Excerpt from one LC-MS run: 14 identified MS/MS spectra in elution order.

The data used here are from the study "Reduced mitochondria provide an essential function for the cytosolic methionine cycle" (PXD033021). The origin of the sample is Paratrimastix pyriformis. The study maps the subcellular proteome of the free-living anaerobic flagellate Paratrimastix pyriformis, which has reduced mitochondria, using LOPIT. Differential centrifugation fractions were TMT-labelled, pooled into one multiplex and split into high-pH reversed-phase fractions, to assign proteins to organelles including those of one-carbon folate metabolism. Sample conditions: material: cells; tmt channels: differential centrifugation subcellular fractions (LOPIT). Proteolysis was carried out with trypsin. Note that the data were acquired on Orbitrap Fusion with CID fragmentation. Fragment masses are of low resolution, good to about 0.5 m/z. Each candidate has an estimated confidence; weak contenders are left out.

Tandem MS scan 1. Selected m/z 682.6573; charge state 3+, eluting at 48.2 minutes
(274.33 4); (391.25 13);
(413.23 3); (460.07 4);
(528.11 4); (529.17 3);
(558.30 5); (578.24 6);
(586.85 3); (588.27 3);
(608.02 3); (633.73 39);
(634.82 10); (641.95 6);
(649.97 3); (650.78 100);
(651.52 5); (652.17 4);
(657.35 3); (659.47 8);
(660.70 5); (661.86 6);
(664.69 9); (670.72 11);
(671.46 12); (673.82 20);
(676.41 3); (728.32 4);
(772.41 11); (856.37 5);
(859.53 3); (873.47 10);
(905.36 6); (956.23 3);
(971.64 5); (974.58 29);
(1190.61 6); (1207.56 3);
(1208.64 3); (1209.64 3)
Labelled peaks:
y3	413.23
y5	657.35
y6	772.41
y7	873.47
y8	974.58
y10	1190.61
b4	558.30
b5	671.46
b6	728.32
b8	971.64
y11-H2O++	650.78
First choice: (tmt)-GPSSLGQDTTTDEDHTR
Certainty: 0.99
Competing matches: nothing close
Calculated mass: 2044.9500 Da | Mass error: +0.0 ppm | Explained intensity: 49% | Cleavages seen: 10 of 16

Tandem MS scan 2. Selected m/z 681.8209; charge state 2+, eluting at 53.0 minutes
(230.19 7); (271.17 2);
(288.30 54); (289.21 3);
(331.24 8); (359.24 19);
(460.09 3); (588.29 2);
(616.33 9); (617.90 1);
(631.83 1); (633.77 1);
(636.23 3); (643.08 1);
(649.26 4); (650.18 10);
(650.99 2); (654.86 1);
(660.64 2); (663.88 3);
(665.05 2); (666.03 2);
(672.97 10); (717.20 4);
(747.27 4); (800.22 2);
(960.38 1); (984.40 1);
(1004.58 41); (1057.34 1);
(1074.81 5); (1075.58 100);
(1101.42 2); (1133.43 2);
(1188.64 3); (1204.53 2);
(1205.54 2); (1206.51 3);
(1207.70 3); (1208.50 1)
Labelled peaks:
y2	288.30
y5	650.18
y6	747.27
y8	1004.58
b1	359.24
b3	616.33
b7	1075.58
b8	1188.64
y2-NH3	271.17
a1	331.24
prec-H2O++	672.97
y5 13C	650.99
First choice: (tmt)-EPC(cam)PSC(cam)DIR
Certainty: 0.99
Competing matches: nothing close
Calculated mass: 1361.6271 Da | Mass error: +0.1 ppm | Explained intensity: 80% | Cleavages seen: 5 of 8

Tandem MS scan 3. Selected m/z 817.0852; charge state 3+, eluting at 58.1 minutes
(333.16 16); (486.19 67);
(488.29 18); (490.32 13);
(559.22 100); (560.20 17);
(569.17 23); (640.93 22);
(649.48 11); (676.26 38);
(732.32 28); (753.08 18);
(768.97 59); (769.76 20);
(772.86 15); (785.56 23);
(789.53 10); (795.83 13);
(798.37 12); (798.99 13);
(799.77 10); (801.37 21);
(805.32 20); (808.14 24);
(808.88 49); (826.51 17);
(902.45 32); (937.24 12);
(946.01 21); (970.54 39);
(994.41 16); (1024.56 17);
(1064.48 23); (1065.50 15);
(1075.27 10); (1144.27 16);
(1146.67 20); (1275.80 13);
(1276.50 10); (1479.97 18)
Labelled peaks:
y3	333.16
y5	559.22
y8	826.51
y10	970.54
y13++	649.48
b3	486.19
b8	1024.56
b11++	676.26
b12	1479.97
b13++	768.97
b17++	946.01
b18++	994.41
b17-H2O++	937.24
y5 13C	560.20
First choice: (tmt)-GAQPGQQQQQAQGSGPLPEASR
Certainty: 0.90
Competing matches: nothing close
Calculated mass: 2448.2309 Da | Mass error: +1.2 ppm | Explained intensity: 48% | Cleavages seen: 10 of 21

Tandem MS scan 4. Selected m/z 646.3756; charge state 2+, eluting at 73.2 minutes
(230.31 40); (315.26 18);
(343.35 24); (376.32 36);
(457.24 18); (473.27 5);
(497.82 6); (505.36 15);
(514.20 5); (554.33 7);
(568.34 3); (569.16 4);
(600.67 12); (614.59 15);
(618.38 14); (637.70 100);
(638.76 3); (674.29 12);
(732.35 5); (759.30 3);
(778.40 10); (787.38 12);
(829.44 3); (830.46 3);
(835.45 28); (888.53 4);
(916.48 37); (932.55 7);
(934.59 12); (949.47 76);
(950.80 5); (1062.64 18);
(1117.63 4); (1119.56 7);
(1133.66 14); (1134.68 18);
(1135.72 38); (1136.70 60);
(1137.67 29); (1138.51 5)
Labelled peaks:
y1	376.32
y2	505.36
y3	618.38
y4	778.40
y5	835.45
y6	949.47
b1	343.35
b2	457.24
b3	514.20
b4	674.29
b5	787.38
b6	916.48
y6-NH3	932.55
a1	315.26
a6	888.53
prec-H2O++	637.70
First choice: (tmt)-INGC(cam)LEK(tmt)
Certainty: 0.99
Competing matches: nothing close
Calculated mass: 1290.7372 Da | Mass error: -0.4 ppm | Explained intensity: 57% | Cleavages seen: 6 of 6

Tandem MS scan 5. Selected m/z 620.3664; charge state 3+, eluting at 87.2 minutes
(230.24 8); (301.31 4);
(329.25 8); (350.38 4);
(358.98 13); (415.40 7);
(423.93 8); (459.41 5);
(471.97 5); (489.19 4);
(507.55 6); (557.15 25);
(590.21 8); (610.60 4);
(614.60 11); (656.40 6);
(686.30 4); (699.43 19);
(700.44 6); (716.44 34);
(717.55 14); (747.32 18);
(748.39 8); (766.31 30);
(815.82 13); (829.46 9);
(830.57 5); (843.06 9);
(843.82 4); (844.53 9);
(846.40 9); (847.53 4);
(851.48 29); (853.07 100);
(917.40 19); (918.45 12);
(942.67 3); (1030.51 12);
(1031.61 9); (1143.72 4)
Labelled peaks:
y4	716.44
y4++	358.98
y5	829.46
y5++	415.40
y6	942.67
y6++	471.97
y7++	507.55
y8++	557.15
y11++	766.31
b1	329.25
b2	489.19
b4	747.32
b5	846.40
b5++	423.93
b6	917.40
b6++	459.41
b7	1030.51
b8	1143.72
b11++	843.06
y4-NH3	699.43
a1	301.31
a3	590.21
prec-H2O+++	614.60
y4-NH3 13C	700.44
y4 13C	717.55
b4 13C	748.39
y5 13C	830.57
b5 13C	847.53
b6 13C	918.45
b7 13C	1031.61
First choice: (tmt)-VC(cam)EEVAIIPSK(tmt)R
Certainty: 0.99
Competing matches: nothing close
Calculated mass: 1858.0752 Da | Mass error: +1.2 ppm | Explained intensity: 64% | Cleavages seen: 8 of 11

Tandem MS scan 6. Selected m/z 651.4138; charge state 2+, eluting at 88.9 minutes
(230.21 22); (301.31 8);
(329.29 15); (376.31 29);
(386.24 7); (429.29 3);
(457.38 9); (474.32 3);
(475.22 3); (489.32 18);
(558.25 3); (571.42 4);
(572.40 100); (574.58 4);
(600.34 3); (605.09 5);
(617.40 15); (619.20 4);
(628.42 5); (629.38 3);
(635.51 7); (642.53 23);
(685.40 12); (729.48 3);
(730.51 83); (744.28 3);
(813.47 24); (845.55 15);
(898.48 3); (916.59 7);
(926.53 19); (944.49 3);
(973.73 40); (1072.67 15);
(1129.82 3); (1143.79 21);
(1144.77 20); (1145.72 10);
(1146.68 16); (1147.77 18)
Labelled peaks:
y1	376.31
y2	489.32
y3	617.40
y4	730.51
y5	845.55
y6	916.59
y7	973.73
b1	329.29
b2	386.24
b3	457.38
b4	572.40
b5	685.40
b6	813.47
b7	926.53
y3-NH3	600.34
a1	301.31
a3	429.29
prec-H2O++	642.53
First choice: (tmt)-VGADIQIK(tmt)
Certainty: 0.99
Competing matches: nothing close
Calculated mass: 1300.8120 Da | Mass error: +0.8 ppm | Explained intensity: 71% | Cleavages seen: 7 of 7

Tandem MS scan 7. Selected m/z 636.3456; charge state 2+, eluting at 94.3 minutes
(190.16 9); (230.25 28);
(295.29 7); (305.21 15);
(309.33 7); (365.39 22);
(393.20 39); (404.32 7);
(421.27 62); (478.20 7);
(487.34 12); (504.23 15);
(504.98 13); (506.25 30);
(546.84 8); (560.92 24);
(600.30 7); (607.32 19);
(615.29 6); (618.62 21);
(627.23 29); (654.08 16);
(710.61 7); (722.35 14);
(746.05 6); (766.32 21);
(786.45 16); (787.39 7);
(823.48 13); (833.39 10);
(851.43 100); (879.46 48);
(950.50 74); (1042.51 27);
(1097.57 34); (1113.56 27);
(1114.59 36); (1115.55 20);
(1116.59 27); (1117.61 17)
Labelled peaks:
y3	421.27
y6	766.32
y7	879.46
b1	393.20
b2	506.25
b4	722.35
b5	851.43
b6	950.50
b7	1097.57
y2-NH3	305.21
y3-NH3	404.32
b5-H2O	833.39
a2	478.20
a3	607.32
a5	823.48
prec-H2O++	627.23
First choice: (tmt)-YLESEVFR
Certainty: 0.99
Competing matches: nothing close
Calculated mass: 1270.6760 Da | Mass error: +0.5 ppm | Explained intensity: 58% | Cleavages seen: 6 of 7

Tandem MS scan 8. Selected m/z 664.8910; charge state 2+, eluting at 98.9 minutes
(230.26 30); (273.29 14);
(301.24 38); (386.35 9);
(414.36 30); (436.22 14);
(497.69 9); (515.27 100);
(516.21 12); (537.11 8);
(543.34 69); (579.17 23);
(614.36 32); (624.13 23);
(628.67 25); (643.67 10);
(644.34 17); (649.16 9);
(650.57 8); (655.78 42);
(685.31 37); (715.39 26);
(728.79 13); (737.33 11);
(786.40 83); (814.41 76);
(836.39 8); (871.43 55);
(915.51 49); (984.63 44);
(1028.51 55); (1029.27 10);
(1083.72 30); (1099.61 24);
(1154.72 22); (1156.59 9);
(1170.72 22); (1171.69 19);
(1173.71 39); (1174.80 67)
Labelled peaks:
y5	515.27
y6	644.34
y7	715.39
y8	786.40
y9	915.51
y10	1028.51
b1	301.24
b2	414.36
b3	543.34
b4	614.36
b5	685.31
b6	814.41
b7	871.43
b8	984.63
b9	1083.72
b10	1154.72
a1	273.29
a2	386.35
prec-H2O++	655.78
y5 13C	516.21
First choice: (tmt)-ALEAAEGLVAR
Certainty: 0.99
Competing matches: nothing close
Calculated mass: 1327.7663 Da | Mass error: +0.9 ppm | Explained intensity: 69% | Cleavages seen: 10 of 10

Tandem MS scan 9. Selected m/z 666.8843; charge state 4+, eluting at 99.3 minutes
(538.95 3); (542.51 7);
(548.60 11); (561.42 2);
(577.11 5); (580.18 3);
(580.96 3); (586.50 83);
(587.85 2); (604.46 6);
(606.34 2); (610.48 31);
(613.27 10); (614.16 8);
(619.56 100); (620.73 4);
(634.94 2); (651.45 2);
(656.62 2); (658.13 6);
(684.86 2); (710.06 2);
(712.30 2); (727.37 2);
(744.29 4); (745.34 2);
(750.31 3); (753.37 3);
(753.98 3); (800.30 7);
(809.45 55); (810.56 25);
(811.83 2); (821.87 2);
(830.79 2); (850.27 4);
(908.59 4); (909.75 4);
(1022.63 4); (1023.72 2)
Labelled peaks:
y5	613.27
y7	809.45
y8	908.59
y9	1022.63
b2	750.31
b9++	753.37
b10+++	548.60
b11+++	586.50
b12+++	619.56
y7 13C	810.56
y9 13C	1023.72
First choice: (tmt)-K(tmt)YEELVPTSHNVPVPIVER
Certainty: 0.99
Competing matches: nothing close
Calculated mass: 2663.5052 Da | Mass error: +1.1 ppm | Explained intensity: 71% | Cleavages seen: 6 of 18

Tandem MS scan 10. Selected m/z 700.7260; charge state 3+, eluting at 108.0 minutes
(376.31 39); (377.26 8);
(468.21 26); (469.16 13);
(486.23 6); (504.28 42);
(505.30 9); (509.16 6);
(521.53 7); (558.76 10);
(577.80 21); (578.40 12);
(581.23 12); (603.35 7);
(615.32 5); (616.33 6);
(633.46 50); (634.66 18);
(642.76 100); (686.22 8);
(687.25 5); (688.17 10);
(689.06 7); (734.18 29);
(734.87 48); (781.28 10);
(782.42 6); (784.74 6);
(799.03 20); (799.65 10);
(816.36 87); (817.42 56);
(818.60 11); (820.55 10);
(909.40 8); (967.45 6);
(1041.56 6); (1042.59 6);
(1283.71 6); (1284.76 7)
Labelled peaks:
y1	376.31
y2	504.28
y3	633.46
y9	1284.76
b4	688.17
b5	816.36
b7	1041.56
b8++	577.80
b9	1283.71
b11++	734.87
b12++	799.03
y2-H2O	486.23
y3-H2O	615.32
y3-NH3	616.33
y4-H2O	686.22
y7-NH3	1042.59
y9++ or b9++	642.76
y1 13C	377.26
y2 13C	505.30
y3 13C	634.66
First choice: (tmt)-TDELQPQLELAEQK(tmt)
Certainty: 0.99
Competing matches: nothing close
Calculated mass: 2099.1516 Da | Mass error: +2.2 ppm | Explained intensity: 66% | Cleavages seen: 8 of 13

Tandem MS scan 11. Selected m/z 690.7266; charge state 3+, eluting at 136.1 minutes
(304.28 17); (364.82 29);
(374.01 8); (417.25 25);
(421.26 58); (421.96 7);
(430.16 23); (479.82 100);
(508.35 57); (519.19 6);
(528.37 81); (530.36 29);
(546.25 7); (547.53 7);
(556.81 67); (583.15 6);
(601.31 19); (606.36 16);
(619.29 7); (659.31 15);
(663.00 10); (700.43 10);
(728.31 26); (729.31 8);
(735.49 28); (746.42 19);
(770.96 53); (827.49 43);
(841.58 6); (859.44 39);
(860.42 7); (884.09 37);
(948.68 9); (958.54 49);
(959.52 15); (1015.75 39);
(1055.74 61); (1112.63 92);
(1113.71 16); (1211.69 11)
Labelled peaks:
y2	304.28
y3	417.25
y4	530.36
y5	601.31
y6	700.43
y9	1055.74
y9++	528.37
y11	1211.69
y11++	606.36
y12++	663.00
b4	546.25
b5	659.31
b6	746.42
b7	859.44
b9	1015.75
b9++	508.35
b13++	735.49
b14++	770.96
b15++	827.49
b16++	884.09
b17++	948.68
y9-H2O++	519.19
b7-H2O	841.58
y8++ or b8++	479.82
y10++ or b10++	556.81
y8 or b8	958.54
y10 or b10	1112.63
b7 13C	860.42
First choice: (tmt)-SGTAISLVGPEEVALLER
Certainty: 0.99
Competing matches: nothing close
Calculated mass: 2069.1571 Da | Mass error: +0.4 ppm | Explained intensity: 82% | Cleavages seen: 11 of 17

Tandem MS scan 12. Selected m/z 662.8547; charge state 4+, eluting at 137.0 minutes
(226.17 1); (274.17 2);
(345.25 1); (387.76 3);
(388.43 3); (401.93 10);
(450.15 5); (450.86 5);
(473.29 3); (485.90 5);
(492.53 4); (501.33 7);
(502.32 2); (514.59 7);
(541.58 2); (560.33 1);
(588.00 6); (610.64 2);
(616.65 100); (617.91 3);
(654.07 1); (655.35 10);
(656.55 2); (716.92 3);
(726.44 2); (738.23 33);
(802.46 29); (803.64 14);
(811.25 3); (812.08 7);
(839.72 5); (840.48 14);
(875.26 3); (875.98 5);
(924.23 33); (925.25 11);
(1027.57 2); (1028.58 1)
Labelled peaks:
y10++	738.23
y11++	811.25
y14++	924.23
y14+++	616.65
b3	501.33
b5	655.35
b6	802.46
b6++	401.93
b9	1027.57
b10++	588.00
b3 13C	502.32
b6 13C	803.64
b9 13C	1028.58
First choice: (tmt)-GTIPGFPAGFPFDQTHEFPK(tmt)
Certainty: 0.90
Competing matches: nothing close
Calculated mass: 2647.3841 Da | Mass error: +2.1 ppm | Explained intensity: 71% | Cleavages seen: 5 of 19

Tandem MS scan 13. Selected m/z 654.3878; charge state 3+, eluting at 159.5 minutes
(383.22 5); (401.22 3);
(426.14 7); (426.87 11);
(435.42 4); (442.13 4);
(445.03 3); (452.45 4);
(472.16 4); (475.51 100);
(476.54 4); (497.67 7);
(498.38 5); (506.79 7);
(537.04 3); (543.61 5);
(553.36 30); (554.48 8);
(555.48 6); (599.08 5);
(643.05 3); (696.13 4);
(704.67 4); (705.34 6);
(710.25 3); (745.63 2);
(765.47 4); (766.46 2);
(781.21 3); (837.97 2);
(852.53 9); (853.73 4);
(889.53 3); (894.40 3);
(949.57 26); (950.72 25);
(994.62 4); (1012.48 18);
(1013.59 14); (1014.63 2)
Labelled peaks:
y3	401.22
y8++	426.87
y9	949.57
y9++	475.51
b3	553.36
b5	765.47
b7	1012.48
y8 or b6	852.53
b3 13C	554.48
b5 13C	766.46
b7 13C	1013.59
First choice: (tmt)-LPIPDSC(cam)PPVLAALIR
Certainty: 0.99
Competing matches: nothing close
Calculated mass: 1960.1382 Da | Mass error: +1.7 ppm | Explained intensity: 62% | Cleavages seen: 5 of 15

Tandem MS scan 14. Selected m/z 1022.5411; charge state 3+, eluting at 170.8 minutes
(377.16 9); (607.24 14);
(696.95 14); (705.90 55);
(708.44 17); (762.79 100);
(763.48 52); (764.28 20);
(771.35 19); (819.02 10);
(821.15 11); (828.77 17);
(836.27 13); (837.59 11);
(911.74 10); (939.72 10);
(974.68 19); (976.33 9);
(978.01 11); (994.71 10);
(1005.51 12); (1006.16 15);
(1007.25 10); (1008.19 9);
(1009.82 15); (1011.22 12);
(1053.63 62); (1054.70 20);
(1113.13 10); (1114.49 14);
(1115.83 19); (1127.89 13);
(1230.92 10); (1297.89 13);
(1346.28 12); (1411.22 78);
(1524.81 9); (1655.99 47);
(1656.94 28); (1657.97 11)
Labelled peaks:
y3	607.24
y4	708.44
y5	836.27
y7	1114.49
y10++	705.90
y11++	771.35
y18++	1127.89
b9	1053.63
b11	1297.89
b13	1524.81
b13++	762.79
b14	1655.99
b14++	828.77
b19++	1115.83
y12-H2O++	819.02
b9 13C	1054.70
b14 13C	1656.94
First choice: (tmt)-VESPLGAGLPFNLMPQAMFQTC(cam)AK(tmt)
Certainty: 0.90
Competing matches: nothing close
Calculated mass: 3064.5954 Da | Mass error: +2.0 ppm | Explained intensity: 55% | Cleavages seen: 9 of 23